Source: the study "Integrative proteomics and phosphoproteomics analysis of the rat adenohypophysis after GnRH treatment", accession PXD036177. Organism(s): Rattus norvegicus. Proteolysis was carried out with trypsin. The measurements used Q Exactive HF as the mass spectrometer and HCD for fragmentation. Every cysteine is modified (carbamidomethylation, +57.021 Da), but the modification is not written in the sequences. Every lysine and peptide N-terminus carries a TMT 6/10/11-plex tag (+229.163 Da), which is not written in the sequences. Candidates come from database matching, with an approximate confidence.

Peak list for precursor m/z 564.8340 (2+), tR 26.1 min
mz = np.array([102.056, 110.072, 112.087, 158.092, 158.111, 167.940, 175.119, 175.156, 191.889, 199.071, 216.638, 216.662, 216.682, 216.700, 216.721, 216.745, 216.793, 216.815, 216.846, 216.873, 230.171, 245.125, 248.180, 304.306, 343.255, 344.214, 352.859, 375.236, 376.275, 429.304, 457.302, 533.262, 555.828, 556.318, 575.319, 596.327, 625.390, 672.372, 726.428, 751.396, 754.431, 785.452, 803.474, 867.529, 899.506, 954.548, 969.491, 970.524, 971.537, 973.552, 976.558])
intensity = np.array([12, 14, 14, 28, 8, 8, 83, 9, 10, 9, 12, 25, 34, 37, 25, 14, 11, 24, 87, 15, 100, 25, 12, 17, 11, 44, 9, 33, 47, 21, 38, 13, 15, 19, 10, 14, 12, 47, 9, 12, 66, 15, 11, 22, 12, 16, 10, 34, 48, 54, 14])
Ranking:
* NLPAEISR, 99%
PTMs: only the fixed ones
Theoretical neutral mass: 1127.6502 Da
Error: +2.9 ppm
Matched intensity: 48%
Bonds covered: 7 of 7
From protein: Leucine rich repeat containing 40 (Lrrc40, A0A8I6GL58)
Organism: Rattus norvegicus
Observed mass: 1127.653 Da
Annotation: 175.119 [y1], 375.236 [y3], 575.319 [y5], 672.372 [y6], 785.452 [y7], 344.214 [b1], 457.302 [b2], 625.390 [b4], 754.431 [b5], 867.529 [b6], 954.548 [b7], 158.092 [y1-NH3], 245.125 [y2-NH3], 429.304 [a2], 555.828 [p-H2O++], 556.318 [p-NH3++], 102.056 [immonium E], 112.087 [immonium R-NH3], 230.171 [intact tag]